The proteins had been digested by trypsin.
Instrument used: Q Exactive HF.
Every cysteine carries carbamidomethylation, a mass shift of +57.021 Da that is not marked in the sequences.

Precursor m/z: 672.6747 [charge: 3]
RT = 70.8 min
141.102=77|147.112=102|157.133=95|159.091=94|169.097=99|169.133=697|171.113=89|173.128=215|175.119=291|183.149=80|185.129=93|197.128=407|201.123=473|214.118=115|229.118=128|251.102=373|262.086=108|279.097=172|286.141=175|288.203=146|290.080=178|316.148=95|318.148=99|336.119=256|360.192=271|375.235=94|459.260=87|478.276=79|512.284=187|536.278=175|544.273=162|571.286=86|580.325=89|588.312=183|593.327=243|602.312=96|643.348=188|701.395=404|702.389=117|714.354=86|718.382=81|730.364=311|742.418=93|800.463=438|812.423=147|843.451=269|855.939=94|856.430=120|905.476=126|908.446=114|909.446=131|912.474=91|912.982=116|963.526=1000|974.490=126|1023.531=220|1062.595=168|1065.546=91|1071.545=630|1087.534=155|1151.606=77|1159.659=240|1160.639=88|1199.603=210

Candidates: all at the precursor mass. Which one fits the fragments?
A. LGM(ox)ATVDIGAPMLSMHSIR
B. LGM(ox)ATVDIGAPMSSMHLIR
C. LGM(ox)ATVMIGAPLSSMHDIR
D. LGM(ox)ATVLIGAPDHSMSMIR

The answer is A. Matches among the b and y ions: 12 for A, 10 for B, 5 for C and 6 for D.

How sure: almost certain
Explained peaks:
- b2, 171.113
- y1, 175.119
- internal-DIG, 286.141
- y2, 288.203
- internal-TVD, 316.148
- b3, 318.148
- y3, 375.235
- y9^2, 536.278
- b6-H2O, 571.286
- y13^2, 714.354
- y6, 730.364
- y7, 843.451
- b9-H2O, 856.430
- y8, 974.490
- y9, 1071.545
- y11, 1199.603